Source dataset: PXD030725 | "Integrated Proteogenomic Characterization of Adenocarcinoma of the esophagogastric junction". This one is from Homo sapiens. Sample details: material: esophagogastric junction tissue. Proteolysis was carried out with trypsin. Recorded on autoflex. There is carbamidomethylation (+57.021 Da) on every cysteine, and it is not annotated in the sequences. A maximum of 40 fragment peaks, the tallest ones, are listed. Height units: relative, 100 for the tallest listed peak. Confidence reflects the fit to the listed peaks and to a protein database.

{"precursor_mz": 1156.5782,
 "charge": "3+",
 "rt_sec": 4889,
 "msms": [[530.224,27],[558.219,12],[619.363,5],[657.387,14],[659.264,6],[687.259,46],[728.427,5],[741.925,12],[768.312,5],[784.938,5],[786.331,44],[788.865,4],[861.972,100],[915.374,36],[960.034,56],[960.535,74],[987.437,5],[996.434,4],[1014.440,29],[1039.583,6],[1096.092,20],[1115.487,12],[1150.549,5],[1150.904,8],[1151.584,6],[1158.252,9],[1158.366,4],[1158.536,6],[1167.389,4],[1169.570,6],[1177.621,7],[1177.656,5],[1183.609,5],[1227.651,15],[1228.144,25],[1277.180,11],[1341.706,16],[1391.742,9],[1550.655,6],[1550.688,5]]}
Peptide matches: {"(-18.01)-EEGPYEVEVTYDGVPVPGSPFPLEAVAPTKPSK": 0.40}
Measured neutral mass: 3466.713 Da
Marked peaks:
ion	m/z
a5	530.224
b5	558.219
y12(2+)	619.363
y6	657.387
a6	659.264
b6	687.259
y7	728.427
b7-H2O	768.312
y15(2+)	784.938
b7	786.331
y17(2+)	861.972
b8	915.374
y19(2+)	960.034
y19(2+) M+1	960.535
b9-H2O	996.434
b9	1014.440
b10	1115.487
prec-NH3(3+)	1150.904
y24(2+)	1227.651
y24(2+) M+1	1228.144
y25(2+)	1277.180
y26(2+)	1341.706